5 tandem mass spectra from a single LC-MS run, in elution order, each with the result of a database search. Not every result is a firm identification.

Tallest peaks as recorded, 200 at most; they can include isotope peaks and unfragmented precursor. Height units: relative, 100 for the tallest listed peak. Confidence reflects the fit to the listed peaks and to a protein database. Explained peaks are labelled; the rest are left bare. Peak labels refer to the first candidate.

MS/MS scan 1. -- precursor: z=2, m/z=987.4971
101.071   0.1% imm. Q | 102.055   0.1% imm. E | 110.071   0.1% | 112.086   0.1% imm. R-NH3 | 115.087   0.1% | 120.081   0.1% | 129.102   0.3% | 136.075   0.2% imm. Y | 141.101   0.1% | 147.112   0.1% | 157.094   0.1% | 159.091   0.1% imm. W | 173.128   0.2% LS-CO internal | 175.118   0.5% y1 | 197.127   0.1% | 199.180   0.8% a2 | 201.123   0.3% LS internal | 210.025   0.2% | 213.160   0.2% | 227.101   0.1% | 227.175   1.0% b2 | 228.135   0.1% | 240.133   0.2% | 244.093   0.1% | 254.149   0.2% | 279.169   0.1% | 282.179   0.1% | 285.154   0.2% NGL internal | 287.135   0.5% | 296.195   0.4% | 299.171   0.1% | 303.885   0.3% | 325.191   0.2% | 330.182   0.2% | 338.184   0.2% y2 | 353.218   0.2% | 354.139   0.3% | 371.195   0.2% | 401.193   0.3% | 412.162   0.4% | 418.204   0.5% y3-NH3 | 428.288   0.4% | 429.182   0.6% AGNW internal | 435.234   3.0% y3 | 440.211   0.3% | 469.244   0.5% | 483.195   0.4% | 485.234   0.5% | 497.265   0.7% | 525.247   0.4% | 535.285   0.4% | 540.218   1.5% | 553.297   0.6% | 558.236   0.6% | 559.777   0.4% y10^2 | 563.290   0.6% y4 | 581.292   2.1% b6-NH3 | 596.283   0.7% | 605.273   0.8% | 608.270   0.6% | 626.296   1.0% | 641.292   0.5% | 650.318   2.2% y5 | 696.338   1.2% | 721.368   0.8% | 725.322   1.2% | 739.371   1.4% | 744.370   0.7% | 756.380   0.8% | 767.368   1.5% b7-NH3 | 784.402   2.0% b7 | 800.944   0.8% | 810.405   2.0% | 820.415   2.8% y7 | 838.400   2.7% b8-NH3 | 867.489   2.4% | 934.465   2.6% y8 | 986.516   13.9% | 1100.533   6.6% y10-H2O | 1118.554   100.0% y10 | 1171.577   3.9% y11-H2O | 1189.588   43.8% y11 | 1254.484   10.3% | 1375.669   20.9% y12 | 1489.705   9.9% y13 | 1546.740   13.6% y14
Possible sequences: {"LLEAGNWAPSNGLSQPYR as its M+1 isotope": 0.99}
Modified residues: none
Backbone bonds with an ion: 13 of 17
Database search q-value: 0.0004
Measured neutral mass: 1972.980 Da (M+1 peak)

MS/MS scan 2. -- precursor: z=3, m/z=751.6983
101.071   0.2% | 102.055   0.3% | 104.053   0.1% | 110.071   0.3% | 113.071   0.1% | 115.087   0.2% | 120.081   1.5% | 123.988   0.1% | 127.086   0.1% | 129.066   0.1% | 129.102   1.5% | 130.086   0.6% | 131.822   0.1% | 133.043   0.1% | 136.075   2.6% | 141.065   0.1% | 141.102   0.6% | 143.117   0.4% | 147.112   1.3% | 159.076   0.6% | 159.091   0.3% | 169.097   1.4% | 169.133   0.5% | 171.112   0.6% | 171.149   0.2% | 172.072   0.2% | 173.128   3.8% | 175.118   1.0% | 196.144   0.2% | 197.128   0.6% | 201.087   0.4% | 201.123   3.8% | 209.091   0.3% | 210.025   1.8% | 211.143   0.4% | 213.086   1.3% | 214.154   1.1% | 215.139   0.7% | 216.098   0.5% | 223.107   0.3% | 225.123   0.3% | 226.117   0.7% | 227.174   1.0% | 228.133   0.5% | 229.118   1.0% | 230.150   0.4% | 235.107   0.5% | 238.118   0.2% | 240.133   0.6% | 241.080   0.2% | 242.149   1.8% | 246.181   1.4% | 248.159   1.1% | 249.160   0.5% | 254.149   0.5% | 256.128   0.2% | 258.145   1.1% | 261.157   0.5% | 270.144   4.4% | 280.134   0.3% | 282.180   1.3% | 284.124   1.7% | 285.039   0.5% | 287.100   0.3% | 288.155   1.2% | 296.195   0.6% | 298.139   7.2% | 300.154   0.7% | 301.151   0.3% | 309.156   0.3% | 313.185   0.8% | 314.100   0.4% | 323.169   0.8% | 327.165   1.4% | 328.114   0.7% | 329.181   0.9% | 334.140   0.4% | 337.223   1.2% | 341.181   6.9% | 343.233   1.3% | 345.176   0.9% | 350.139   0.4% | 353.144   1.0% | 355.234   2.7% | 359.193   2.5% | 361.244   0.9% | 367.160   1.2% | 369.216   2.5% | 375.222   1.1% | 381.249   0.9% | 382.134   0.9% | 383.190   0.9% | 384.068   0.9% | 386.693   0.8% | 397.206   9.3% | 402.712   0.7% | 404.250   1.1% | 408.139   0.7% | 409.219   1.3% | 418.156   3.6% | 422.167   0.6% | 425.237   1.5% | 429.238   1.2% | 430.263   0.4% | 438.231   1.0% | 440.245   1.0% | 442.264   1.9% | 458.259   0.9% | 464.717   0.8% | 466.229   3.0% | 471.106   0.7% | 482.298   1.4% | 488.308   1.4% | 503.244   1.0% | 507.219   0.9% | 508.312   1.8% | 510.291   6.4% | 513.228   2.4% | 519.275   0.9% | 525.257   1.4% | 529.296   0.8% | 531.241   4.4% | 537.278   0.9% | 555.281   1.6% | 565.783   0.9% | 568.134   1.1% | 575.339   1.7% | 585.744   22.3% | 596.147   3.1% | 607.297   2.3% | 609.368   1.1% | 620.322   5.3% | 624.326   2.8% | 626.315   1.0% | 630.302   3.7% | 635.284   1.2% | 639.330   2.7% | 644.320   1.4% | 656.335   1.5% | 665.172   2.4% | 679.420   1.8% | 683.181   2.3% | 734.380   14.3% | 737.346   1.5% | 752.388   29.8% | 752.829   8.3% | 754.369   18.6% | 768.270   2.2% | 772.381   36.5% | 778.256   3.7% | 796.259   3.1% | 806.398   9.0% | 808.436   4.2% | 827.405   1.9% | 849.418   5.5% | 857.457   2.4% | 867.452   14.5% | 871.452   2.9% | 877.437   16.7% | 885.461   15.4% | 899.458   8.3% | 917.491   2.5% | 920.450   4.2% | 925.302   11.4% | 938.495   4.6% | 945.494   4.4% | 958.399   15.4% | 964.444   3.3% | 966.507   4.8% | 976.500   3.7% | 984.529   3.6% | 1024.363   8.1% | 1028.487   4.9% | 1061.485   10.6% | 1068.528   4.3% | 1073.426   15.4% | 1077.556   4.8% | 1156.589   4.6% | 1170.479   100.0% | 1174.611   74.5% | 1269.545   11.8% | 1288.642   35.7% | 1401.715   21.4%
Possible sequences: no peptide assigned
Measured neutral mass: 2252.073 Da

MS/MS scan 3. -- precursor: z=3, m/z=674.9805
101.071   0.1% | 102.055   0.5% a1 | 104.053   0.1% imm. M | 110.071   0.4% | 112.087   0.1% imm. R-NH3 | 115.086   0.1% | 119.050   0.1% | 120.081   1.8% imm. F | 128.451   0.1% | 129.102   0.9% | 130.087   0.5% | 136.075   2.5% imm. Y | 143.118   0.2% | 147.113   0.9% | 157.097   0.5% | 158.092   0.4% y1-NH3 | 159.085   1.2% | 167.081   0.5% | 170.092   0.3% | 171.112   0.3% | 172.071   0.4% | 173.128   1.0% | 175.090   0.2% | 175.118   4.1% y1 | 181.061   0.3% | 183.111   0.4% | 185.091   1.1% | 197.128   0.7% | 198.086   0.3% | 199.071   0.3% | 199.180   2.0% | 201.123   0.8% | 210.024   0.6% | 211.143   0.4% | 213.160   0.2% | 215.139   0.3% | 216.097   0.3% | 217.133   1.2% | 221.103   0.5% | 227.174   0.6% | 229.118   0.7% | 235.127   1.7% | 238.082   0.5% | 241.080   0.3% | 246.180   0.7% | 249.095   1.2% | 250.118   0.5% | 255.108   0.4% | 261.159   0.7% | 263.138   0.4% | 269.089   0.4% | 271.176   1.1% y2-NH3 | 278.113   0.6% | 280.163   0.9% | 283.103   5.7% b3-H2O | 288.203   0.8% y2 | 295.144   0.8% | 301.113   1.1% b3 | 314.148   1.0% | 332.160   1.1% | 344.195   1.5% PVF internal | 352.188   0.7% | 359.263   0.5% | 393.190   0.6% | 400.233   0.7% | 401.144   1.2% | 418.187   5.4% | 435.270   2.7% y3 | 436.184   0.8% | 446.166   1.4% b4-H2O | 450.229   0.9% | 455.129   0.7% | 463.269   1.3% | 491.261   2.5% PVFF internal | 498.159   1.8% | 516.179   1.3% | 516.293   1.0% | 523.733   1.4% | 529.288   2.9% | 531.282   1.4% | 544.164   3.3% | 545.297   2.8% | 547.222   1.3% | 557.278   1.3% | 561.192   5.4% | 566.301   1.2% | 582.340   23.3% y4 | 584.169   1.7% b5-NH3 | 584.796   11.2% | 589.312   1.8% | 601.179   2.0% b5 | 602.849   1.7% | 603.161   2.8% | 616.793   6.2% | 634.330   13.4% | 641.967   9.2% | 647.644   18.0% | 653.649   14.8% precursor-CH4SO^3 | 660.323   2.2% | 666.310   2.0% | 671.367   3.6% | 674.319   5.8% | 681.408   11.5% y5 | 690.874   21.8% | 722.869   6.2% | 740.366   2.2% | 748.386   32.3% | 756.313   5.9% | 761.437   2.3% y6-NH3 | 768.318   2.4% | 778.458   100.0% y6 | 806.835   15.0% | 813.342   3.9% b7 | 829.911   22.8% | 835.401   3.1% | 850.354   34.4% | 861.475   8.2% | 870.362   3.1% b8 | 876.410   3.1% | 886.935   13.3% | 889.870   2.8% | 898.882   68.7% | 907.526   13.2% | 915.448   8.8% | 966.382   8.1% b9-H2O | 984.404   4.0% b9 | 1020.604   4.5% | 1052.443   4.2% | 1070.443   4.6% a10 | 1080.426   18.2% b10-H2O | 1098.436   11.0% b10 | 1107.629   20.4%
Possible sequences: {"EGNYDLVGNNM[+15.9949]PVFFIR, carrying a sodium ion in place of a proton (+21.982 Da) at an undetermined site": 0.90}
Measured neutral mass: 2021.920 Da

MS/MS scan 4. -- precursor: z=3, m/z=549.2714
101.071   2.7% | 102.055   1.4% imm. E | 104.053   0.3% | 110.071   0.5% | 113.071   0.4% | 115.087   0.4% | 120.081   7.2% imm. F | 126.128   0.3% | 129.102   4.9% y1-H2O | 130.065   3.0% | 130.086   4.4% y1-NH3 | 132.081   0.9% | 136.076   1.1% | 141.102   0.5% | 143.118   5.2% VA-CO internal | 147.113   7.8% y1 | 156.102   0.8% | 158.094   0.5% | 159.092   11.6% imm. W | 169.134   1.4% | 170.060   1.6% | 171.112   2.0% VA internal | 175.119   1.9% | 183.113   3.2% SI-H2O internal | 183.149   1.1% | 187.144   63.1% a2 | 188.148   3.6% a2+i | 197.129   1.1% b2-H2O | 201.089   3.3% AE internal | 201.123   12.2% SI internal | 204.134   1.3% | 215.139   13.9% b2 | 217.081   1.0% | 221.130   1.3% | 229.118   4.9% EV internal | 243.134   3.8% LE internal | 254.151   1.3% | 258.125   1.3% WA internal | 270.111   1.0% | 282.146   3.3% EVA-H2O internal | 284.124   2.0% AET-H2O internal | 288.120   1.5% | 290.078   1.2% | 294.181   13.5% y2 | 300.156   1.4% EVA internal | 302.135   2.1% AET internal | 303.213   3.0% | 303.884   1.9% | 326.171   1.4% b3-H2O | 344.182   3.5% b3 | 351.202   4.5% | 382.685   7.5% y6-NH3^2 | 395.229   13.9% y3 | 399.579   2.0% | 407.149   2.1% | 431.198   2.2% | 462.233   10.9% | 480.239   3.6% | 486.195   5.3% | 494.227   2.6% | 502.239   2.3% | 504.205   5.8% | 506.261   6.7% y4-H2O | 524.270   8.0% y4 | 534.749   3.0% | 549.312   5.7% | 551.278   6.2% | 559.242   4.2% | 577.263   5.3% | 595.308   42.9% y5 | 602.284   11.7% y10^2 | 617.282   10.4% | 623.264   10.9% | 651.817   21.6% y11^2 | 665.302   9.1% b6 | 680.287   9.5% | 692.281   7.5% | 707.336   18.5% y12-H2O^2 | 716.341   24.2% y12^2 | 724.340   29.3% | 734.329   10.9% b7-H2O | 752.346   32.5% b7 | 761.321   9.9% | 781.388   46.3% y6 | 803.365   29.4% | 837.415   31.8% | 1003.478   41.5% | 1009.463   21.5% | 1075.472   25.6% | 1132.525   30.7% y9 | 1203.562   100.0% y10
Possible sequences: {"TLEVAESIWAETFK with a sodium ion in place of a proton (+21.982 Da) (unlocalised)": 0.90}
Measured neutral mass: 1644.792 Da

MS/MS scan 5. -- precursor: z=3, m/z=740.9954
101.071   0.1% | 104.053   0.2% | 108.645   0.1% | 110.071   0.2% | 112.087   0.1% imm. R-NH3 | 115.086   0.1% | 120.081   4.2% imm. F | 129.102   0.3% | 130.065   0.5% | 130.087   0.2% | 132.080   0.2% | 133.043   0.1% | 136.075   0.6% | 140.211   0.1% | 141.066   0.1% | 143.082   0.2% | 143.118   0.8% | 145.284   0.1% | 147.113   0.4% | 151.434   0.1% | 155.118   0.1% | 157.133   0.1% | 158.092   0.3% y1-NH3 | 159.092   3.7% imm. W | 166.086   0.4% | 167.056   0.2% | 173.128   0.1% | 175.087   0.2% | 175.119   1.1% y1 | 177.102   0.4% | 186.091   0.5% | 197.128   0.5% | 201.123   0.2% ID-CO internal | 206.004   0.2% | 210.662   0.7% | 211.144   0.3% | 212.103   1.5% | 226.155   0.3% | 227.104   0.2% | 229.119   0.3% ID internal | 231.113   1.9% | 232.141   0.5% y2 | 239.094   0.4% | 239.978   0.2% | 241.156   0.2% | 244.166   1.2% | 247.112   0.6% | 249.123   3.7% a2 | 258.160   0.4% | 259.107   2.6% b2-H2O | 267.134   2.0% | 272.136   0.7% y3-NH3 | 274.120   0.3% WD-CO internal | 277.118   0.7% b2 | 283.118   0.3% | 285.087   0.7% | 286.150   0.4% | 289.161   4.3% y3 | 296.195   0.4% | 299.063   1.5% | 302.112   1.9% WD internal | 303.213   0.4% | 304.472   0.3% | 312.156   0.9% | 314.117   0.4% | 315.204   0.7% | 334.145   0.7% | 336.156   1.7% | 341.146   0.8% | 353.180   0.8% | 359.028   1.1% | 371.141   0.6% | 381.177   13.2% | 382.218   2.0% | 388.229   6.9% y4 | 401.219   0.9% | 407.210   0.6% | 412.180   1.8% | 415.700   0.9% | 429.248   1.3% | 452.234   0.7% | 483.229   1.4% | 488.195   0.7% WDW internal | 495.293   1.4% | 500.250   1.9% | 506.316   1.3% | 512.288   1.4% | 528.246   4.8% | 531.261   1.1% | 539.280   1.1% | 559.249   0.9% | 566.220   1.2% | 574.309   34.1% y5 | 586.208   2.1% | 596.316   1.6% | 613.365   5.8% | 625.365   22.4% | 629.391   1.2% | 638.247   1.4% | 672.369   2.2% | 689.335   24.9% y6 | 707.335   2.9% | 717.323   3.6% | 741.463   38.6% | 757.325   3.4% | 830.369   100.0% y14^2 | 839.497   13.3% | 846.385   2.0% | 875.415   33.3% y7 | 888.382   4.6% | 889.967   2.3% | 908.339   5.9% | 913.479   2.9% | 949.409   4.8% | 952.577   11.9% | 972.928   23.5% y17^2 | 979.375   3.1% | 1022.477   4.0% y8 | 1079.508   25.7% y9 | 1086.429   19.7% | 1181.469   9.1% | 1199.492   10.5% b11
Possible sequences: {"EFGIDPENAFGFWDWVGGR plus a sodium ion in place of a proton (+21.982 Da), site not determined": 0.90}
Measured neutral mass: 2219.964 Da

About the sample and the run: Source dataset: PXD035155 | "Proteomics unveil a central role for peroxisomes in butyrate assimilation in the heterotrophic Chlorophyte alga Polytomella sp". Sample: Polytomella sp. SAG 198.80. Sample conditions: strain: SAG 198.80; material: cells; medium: HBP medium with butyrate (1 gC/L); time: exponential growth phase. Proteolytic enzyme: trypsin. Acquired on Q Exactive HF.